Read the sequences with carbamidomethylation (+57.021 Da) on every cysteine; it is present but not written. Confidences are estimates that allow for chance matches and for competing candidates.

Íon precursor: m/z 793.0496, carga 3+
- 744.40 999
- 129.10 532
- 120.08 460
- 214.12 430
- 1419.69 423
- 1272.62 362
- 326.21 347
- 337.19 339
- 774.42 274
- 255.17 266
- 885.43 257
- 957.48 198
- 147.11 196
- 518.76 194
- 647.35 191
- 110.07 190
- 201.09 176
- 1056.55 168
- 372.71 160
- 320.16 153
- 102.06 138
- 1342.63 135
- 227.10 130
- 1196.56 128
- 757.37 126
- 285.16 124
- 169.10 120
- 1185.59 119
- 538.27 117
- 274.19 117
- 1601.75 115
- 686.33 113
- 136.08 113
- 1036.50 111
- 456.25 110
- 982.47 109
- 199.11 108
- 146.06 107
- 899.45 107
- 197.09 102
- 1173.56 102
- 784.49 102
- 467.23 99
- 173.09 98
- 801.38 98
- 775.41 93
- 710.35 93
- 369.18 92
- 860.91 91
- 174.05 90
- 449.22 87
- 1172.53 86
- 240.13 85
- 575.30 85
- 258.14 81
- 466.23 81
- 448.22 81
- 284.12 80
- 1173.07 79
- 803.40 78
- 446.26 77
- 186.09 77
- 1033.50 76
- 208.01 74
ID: VNAEGSVDSVFSQ[Deamidated]VCTHLDALK
Confidence: 0.99
PTMs: deamidation on Q13 | Chemical formula: C101H161N27O37S | Calculated mass: 2376.1267 Da | Matched intensity: 36% | Cleavages seen: 12 of 21 | Source protein: Adenylate kinase isoenzyme 1 (AK1, P00568) | Organism: Homo sapiens
Marked peaks:
y1 147.11
y4 446.26
y8 957.48
y9 1056.55
y10 1185.59
y11 1272.62
y12 1419.69
y12++ 710.35
y14++ 803.40
y15++ 860.91
y18++ 982.47
b2 214.12
b3 285.16
y1-H2O 129.10
b2-NH3 197.09
Imm-E 102.06
Imm-H 110.07
Imm-F 120.08

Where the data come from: The biological material was derived from Homo sapiens. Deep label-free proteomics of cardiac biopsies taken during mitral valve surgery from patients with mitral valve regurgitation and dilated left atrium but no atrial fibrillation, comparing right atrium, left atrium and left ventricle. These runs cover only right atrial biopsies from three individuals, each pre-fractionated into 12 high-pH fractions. Recorded for this sample: material: right atrium biopsy; clinical group: mitral valve regurgitation; fraction: 10. Digestion was done with trypsin. Mass spectrometer: Q Exactive. Fragmentation method: HCD.